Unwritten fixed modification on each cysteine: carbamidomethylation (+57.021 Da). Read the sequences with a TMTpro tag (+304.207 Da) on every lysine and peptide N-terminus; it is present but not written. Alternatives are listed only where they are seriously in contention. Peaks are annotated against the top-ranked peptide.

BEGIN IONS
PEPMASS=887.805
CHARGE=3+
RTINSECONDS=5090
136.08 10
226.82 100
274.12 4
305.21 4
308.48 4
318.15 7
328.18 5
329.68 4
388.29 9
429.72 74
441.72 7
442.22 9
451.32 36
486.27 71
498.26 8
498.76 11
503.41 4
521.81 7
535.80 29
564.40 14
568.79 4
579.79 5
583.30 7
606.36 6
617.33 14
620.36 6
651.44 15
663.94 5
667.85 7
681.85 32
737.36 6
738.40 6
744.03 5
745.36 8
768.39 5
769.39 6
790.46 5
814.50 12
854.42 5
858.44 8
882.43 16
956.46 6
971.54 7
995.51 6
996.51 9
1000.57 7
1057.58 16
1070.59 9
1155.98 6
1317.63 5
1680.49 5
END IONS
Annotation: 451.32 is y1 +K | 564.40 is y2 +L | 651.44 is y3 +S | 814.50 is y4 +Y | 1000.57 is y6 +GE | 1057.58 is y7 +G | 606.36 is b3 +PFG | 858.44 is b5 +HD | 429.72 is b5^2+ | 486.27 is b6^2+ +L | 1070.59 is b7 +V | 535.80 is b7^2+ | 617.33 is b8^2+ +Y | 681.85 is b9^2+ +E | 738.40 is b10^2+ +L | 136.08 is imm(Y) | 305.21 is cleaved tag
Peptide candidates:
- PFGHDLVYELEGGEYSLK - 0.99
Formula: C111[13C]14H187N23[15N]4O36 | Calculated mass: 2660.3983 Da | Cleavages seen: 13 of 17 | Protein: Type II secretion system core protein G (Bd1591, Q6MMN5) | Residues: 96-113 | Organism: Bdellovibrio bacteriovorus | Cleavage: one end was not made by the enzyme | Order not fixed by the main ion series: P1-G3, H4-D5, G13-E14

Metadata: Proteins were cut into peptides with trypsin. Instrument used: Orbitrap Fusion Lumos.